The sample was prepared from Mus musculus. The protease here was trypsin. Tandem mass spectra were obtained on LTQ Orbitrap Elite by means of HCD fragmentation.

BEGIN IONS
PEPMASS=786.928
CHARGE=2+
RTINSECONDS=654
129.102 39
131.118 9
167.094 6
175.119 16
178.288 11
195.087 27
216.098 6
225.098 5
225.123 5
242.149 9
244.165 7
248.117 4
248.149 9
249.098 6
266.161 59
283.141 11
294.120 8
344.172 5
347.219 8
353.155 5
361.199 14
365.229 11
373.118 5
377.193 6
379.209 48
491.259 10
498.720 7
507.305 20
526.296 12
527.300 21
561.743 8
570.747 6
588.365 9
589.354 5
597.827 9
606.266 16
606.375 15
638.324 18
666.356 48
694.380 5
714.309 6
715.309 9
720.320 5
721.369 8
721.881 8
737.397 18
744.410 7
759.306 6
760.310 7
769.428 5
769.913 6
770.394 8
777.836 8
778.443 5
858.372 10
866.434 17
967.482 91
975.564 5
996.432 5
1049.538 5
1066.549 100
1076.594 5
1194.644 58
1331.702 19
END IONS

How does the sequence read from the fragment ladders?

From precursor m/z 786.928 and charge 2+, the neutral mass comes to 1571.841 Da.

Stepping through the y ions from the C-terminus, beginning from water plus a proton (19.018):
y1 175.119: +156.101 = R
y? 491.259: +316.140 = a gap (could be C(+57.02) + R, in either order)
y? 638.324: +147.065 = F
y? 737.397: +99.073 = V
y? 866.434: +129.037 = E
y? 967.482: +101.048 = T
y? 1066.549: +99.067 = V
y? 1194.644: +128.095 = K
y? 1331.702: +137.058 = H
Going from the last y ion to the whole peptide (MH+): 241.15 = a gap (could be L/I + Q, in either order)

b-ion ladder, read starting at the N-terminus, from a single proton (1.007):
b2 242.149: +241.142 = a gap (could be L/I + Q, in either order)
b3 379.209: +137.060 = H
b4 507.305: +128.096 = K
b5 606.375: +99.070 = V

What the steps support is [241.142]HKVTEVF[316.140]R; they leave the rest open.

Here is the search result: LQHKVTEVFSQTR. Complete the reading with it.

- LQ: calculated 241.143, observed 241.142
- SQT: calculated 316.138, observed 316.140
The whole peptide comes to 1571.842 Da, against 1571.841 measured.

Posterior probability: 99%
Assignments: 175.119 y1+; 216.098 internal SQ; 225.123 b2-NH3+; 242.149 b2+; 266.161 internal HK; 361.199 b3-H2O+; 365.229 internal HKV; 379.209 b3+; 491.259 y4+; 507.305 b4+; 588.365 b5-H2O+; 597.827 y10++; 606.375 b5+; 638.324 y5+; 666.356 y11++; 737.397 y6+; 866.434 y7+; 967.482 y8+; 1066.549 y9+; 1194.644 y10+; 1331.702 y11+